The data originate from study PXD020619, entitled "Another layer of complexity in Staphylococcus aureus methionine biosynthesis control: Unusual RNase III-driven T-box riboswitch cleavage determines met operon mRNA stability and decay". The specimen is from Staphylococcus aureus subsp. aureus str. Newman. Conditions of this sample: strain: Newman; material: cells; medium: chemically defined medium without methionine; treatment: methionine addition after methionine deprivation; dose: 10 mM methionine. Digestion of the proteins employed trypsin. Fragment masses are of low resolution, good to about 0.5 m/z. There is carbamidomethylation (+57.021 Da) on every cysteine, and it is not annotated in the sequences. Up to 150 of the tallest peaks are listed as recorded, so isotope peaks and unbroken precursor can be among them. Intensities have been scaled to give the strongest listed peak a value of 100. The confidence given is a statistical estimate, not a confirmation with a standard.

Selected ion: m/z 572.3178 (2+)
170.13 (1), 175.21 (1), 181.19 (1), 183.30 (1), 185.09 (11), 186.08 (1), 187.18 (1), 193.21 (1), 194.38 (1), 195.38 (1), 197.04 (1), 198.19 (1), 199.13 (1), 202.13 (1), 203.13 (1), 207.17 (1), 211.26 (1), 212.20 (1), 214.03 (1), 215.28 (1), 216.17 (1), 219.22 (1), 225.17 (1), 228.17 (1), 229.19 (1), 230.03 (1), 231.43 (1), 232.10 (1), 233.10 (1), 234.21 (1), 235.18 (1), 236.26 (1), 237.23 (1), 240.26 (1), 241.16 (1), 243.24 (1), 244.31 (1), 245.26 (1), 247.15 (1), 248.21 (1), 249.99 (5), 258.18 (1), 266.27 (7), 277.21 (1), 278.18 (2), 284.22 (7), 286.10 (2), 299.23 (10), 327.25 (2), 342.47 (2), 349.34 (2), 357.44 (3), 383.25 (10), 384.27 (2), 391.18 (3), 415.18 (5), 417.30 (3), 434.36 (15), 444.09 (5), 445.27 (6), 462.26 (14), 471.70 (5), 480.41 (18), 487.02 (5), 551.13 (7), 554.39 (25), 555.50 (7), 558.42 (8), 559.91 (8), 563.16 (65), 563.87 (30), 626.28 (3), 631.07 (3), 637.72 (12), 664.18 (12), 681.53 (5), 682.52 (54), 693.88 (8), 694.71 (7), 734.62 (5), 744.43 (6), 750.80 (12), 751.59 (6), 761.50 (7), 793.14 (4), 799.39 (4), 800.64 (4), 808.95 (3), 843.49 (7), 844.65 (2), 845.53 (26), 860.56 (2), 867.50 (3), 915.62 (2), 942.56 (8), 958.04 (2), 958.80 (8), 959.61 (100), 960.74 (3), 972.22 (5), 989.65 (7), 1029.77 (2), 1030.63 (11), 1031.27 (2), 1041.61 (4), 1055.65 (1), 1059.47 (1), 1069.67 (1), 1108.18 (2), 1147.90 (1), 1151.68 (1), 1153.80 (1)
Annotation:
- 284.22: y2 +EK[Label:13C(6)15N(2)]
- 383.25: y3 +V
- 682.52: y5 +LW
- 845.53: y6 +Y
- 959.61: y7 +N
- 480.41: y7²⁺
- 1030.63: y8 +A
- 185.09: b2 +LA
- 299.23: b3 +N
- 462.26: b4 +Y
- 761.50: b6 +LW
- 860.56: b7 +V
- 989.65: b8 +E
- 266.27: y2-H2O
- 942.56: y7-NH3
- 445.27: b4-NH3
- 558.42: b5-NH3
- 744.43: b6-NH3
- 843.49: b7-NH3
- 434.36: a4
- 563.16: parent-H2O²⁺
- 384.27: y3 13C
- 844.65: b7-NH3 13C
- 960.74: y7 13C
Suggested sequence: LANYLWVEK[Label:13C(6)15N(2)] - confident, 99%
Chemical formula: C49[13C]6H82N10[15N]2O14
Calculated mass: 1142.6215 Da
Mass error: -0.4 ppm
Species: Staphylococcus aureus